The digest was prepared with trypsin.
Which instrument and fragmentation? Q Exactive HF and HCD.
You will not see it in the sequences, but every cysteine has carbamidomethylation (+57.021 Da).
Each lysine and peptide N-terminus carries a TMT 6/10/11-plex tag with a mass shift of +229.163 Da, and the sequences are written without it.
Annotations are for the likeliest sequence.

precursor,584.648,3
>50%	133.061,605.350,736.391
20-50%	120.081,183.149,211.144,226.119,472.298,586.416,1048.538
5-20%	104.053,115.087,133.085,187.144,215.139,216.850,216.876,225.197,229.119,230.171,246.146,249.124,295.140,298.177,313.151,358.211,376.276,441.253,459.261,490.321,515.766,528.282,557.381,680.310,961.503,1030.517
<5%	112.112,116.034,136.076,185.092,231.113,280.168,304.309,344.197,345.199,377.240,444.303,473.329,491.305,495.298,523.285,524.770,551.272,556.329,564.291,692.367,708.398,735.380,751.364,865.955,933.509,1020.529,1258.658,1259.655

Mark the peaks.
133.061	y1
605.350	b3
736.391	b4
120.081	imm F
211.144	int(PL)
1048.538	b7
226.119	int(PQ)
183.149	int(PL-CO)
961.503	b6
104.053	imm M
230.171	tag ion
1030.517	b7-H2O
295.140	int(PQS-H2O)
246.146	y2
313.151	int(PQS)
187.144	int(TL-CO)
358.211	int(PLF)
215.139	int(TL)
490.321	b2
298.177	int(SPL)
249.124	int(FT)
229.119	y2-NH3
459.261	int(PLFT)
377.240	b1
523.285	int(PQSPL)
185.092	int(SP)
231.113	int(FT-H2O)
116.034	y1-NH3
708.398	a4
933.509	a6
280.168	int(SPL-H2O)

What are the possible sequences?
FLDMPQSPLFTLN, 99%

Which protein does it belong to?
UDP-glucose:glycoprotein glucosyltransferase 1 (Uggt1, Q9JLA3), residues 1061 to 1073 (other genes whose proteins hold it: 1).

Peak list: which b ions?
b1, b2, b3, b4, b6 and b7.